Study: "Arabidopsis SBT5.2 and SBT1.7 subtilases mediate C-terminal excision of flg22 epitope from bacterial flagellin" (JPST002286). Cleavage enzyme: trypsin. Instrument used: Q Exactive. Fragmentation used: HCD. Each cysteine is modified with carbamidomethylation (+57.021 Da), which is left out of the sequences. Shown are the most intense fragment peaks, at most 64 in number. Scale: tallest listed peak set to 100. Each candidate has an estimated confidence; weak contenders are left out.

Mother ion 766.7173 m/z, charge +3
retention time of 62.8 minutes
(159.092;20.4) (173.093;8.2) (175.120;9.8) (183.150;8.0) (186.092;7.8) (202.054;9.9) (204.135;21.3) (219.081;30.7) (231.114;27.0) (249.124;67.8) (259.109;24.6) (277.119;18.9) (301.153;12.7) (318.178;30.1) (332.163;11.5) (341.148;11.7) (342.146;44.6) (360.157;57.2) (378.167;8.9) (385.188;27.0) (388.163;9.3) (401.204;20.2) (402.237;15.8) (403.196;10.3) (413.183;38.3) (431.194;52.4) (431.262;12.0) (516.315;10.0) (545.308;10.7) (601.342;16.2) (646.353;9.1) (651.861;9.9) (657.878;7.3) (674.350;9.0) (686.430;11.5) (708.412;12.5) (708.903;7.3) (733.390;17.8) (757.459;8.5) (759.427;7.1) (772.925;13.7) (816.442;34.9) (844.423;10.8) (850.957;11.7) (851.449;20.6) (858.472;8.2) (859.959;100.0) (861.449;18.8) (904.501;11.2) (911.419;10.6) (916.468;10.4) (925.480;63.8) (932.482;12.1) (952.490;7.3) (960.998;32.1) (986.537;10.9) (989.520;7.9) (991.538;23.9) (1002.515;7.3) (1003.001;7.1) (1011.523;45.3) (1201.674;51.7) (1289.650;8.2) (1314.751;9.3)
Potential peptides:
- EFTAMSSELTRIAQSTNLNGK: very high
Mods: none
Calculated monoisotopic mass: 2297.1322 Da
Mass error: -0.9 ppm
Share of listed intensity explained: 67%
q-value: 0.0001
Protein: Flagellin (fliC, Q884Y7)
Precursor neutral mass: 2297.130 Da
Peak labels: internal TA at 173.093, y2 at 204.135, internal MS at 219.081, a2 at 249.124, b2-H2O at 259.109, b2 at 277.119, y3-NH3 at 301.153, y3 at 318.178, b3-H2O at 360.157, b3 at 378.167, b4-H2O at 431.194, y4 at 431.262, y5 at 545.308, y11²⁺ at 601.342, y6 at 646.353, y12²⁺ at 651.861, y13²⁺ at 708.412, y7 at 733.390, y14²⁺ at 772.925, y15²⁺ at 816.442, y8-NH3 at 844.423, y16-H2O²⁺ at 850.957, y16-NH3²⁺ at 851.449, y16²⁺ at 859.959, y8 at 861.449, y17-H2O²⁺ at 916.468, y17²⁺ at 925.480, y9 at 932.482, y18-NH3²⁺ at 952.490, y18²⁺ at 960.998, y19-H2O²⁺ at 1002.515, y19-NH3²⁺ at 1003.001, y19²⁺ at 1011.523, y11 at 1201.674